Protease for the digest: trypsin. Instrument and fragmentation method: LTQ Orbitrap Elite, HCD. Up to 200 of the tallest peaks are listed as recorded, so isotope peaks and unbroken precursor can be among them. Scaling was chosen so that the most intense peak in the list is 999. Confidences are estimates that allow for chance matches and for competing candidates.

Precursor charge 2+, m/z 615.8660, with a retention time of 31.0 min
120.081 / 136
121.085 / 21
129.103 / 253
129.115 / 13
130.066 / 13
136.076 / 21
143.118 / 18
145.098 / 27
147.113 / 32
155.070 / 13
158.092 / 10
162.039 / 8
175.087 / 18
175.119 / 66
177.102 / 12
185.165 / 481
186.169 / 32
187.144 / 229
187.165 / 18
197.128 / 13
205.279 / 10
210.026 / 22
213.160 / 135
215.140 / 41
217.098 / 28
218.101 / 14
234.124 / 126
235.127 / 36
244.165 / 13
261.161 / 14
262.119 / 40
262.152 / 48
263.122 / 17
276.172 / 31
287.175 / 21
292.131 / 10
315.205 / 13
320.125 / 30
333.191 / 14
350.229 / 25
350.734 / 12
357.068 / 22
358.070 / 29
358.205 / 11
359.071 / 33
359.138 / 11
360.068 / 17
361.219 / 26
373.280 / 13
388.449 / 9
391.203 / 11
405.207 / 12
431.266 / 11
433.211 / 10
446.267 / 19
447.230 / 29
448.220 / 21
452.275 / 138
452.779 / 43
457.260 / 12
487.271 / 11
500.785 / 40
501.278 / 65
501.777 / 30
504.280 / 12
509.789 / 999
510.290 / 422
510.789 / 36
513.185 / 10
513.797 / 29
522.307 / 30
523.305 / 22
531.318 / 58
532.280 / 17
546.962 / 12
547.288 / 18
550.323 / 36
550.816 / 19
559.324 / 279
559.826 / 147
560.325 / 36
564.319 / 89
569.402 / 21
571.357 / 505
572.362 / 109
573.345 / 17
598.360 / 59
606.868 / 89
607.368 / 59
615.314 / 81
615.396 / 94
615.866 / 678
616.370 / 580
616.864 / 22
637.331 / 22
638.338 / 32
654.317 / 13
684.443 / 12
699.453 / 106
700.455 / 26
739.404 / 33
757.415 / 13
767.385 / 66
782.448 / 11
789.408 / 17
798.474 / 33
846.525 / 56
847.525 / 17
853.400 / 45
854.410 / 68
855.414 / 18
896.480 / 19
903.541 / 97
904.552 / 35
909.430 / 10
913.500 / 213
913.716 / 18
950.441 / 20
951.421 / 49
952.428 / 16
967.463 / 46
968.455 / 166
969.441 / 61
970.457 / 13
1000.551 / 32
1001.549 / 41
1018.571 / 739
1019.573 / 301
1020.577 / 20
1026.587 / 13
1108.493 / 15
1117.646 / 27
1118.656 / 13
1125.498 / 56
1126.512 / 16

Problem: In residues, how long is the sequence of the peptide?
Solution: Peptide length = 11 residues.

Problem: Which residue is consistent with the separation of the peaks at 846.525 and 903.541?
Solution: The residue matching the gap of 57.016 is glycine (G), residue mass 57.021.

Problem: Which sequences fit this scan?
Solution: LVN(deam)GFKPLVSR
Match confidence: 99%
Could also be: none

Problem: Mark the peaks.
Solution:
* 120.081 = imm(F)
* 121.085 = imm(F)+i
* 129.115 = imm(R)
* 158.092 = y1-NH3
* 175.119 = y1
* 185.165 = a2
* 186.169 = a2+i
* 213.160 = b2
* 262.152 = y2
* 276.172 = int FK
* 320.125 = int N(deam)GF
* 333.191 = int GFK
* 350.229 = y6(2+)
* 350.734 = y6(2+)+i
* 361.219 = y3
* 448.220 = int N(deam)GFK
* 452.275 = y8(2+)
* 452.779 = y8(2+)+i
* 500.785 = y9-H2O(2+)
* 501.278 = y9-NH3(2+)
* 501.777 = y9-NH3(2+)+i
* 504.280 = a5
* 509.789 = y9(2+)
* 510.290 = y9(2+)+i
* 510.789 = y9(2+)+2i
* 532.280 = b5
* 550.323 = y10-H2O(2+)
* 550.816 = y10-NH3(2+)
* 559.324 = y10(2+)
* 559.826 = y10(2+)+i
* 560.325 = y10(2+)+2i
* 571.357 = y5
* 572.362 = y5+i
* 606.868 = prec-H2O(2+)
* 607.368 = prec-H2O(2+)+i
* 615.866 = prec(2+)
* 616.370 = prec(2+)+i
* 699.453 = y6
* 700.455 = y6+i
* 846.525 = y7
* 847.525 = y7+i
* 903.541 = y8
* 904.552 = y8+i
* 1000.551 = y9-H2O
* 1001.549 = y9-NH3
* 1018.571 = y9
* 1019.573 = y9+i
* 1020.577 = y9+2i
* 1117.646 = y10
* 1118.656 = y10+i

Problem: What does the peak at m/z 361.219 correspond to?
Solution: m/z 361.219 is y3: the last 3 residues (VSR), charge 1+.